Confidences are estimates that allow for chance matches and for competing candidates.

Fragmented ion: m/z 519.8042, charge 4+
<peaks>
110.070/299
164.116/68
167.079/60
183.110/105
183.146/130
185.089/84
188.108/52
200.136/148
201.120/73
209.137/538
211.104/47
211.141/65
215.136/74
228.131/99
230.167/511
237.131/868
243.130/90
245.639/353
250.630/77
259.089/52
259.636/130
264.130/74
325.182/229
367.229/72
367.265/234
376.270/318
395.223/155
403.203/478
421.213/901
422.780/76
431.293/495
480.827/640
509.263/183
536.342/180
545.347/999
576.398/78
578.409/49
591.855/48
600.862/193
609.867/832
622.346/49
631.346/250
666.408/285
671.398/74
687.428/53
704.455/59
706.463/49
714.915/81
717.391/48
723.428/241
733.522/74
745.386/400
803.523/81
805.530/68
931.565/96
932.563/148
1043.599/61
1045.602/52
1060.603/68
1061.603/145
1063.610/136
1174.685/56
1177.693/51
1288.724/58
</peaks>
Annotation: {"376.270": "y1 +K[TMT6plex]", "733.522": "y2 +K[TMT6plex]", "367.265": "y2 2+", "431.293": "y3 2+ +Q", "480.827": "y4 2+ +V", "545.347": "y5 2+ +E", "609.867": "y6 2+ +E", "666.408": "y7 2+ +L", "723.428": "y8 2+ +N", "237.131": "b2 +HV", "421.213": "b4 +PS", "259.636": "b5 2+ +P", "631.346": "b6 +L", "745.386": "b7 +N", "422.780": "y3-NH3 2+", "536.342": "y5-H2O 2+", "600.862": "y6-H2O 2+", "714.915": "y8-NH3 2+", "403.203": "b4-H2O", "250.630": "b5-H2O 2+", "209.137": "a2", "717.391": "a7", "167.079": "internal PS-H2O", "183.146": "internal PL-CO", "185.089": "internal PS", "200.136": "internal LN-CO", "211.141": "internal PL", "215.136": "internal LE-CO", "228.131": "internal LN", "243.130": "internal LE", "259.089": "internal EE", "325.182": "internal PLN", "395.223": "internal PSPL", "509.263": "internal PSPLN", "622.346": "internal PSPLNL", "110.070": "immonium H", "230.167": "intact tag"}
Best hit: HVPSPLNLEEVQK[TMT6plex]K[TMT6plex]
Confidence in the match: very strong, 99%
Could also be: n/a
Modifications: a TMT 6/10/11-plex tag on K13 and a TMT 6/10/11-plex tag on K14; Elemental formula: C88[13C]8H160N22[15N]2O26; Theoretical neutral mass: 2075.2145 Da; Mass error: -12.9 ppm; Matched intensity: 82%; Bond coverage: 11 of 13; Protein match: SH3-containing GRB2-like protein 3-interacting protein 1 (Sgip1, Q8VD37); Residues: 368-381; Organism: Mus musculus; Measured neutral mass: 2075.188 Da

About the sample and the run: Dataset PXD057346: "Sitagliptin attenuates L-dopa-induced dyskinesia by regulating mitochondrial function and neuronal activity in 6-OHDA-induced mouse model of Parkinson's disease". The specimen is from Mus musculus. Sample conditions: run type: fraction series; material: striatum; mixed conditions: vehicle + L-dopa and sitagliptin + L-dopa; fraction: fraction 01. enzyme=trypsin. How were the spectra acquired? On Orbitrap Exploris 240, using HCD.